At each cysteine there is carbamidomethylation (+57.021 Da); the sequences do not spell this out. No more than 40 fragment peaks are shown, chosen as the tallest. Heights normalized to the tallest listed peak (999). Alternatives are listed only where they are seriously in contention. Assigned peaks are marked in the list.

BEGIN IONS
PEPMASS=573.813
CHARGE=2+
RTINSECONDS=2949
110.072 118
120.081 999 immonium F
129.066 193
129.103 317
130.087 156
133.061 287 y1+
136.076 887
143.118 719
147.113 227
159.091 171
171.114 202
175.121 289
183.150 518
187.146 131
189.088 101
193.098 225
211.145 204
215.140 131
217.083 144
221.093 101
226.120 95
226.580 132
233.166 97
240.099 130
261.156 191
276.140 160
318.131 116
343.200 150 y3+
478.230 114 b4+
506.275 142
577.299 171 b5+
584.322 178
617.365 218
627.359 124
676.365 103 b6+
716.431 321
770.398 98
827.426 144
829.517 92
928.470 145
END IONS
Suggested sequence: TTFQVVQPIN
Assignment confidence: 80%
Alternative assignments: something unlisted 20%

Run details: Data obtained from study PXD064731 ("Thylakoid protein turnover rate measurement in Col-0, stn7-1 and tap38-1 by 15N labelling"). The sample is from Arabidopsis thaliana. Cleaved with trypsin. Fragmentation: HCD; instrument: Orbitrap Exploris 240.